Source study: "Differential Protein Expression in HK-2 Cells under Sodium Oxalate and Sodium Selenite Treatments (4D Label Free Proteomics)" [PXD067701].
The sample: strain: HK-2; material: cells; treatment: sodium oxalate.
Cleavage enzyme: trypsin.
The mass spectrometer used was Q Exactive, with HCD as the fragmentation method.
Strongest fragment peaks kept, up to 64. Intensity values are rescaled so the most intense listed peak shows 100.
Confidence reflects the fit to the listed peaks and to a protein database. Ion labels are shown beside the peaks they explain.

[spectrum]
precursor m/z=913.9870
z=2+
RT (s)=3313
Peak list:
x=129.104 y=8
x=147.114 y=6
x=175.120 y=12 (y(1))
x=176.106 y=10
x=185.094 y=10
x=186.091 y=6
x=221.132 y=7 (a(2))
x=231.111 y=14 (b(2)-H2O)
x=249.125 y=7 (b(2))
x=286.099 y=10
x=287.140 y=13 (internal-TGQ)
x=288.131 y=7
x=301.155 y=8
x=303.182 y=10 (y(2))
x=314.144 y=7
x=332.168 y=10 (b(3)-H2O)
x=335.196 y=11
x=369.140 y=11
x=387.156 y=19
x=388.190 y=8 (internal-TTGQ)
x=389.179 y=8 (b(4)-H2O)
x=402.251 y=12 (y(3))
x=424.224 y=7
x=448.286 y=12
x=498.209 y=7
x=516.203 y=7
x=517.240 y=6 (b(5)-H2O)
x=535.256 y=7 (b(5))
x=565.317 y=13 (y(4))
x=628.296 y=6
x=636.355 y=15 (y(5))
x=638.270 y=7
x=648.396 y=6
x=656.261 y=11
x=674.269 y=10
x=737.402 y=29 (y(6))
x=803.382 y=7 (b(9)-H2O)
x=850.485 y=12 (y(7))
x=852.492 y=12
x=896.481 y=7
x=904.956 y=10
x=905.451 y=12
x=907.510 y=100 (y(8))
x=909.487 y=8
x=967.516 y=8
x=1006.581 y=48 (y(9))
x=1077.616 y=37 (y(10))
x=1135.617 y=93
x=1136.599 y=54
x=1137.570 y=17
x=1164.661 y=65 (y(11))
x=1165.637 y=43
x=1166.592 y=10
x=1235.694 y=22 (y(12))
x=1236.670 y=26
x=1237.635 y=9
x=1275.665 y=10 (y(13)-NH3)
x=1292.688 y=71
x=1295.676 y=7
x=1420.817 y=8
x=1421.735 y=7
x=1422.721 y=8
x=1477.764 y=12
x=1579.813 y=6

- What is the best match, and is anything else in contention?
  - FTTGQGASAVGLTAYVQR, 99%

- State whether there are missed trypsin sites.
  The peptide contains none.

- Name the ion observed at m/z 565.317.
  Assignment for m/z 565.317: y(4), i.e. the last 4 residues (YVQR), charge 1+.

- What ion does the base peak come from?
  m/z 907.510 is y(8): the last 8 residues (GLTAYVQR), charge 1+.

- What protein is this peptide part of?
  DNA replication licensing factor MCM2 (MCM2, P49736), residues 545 to 562.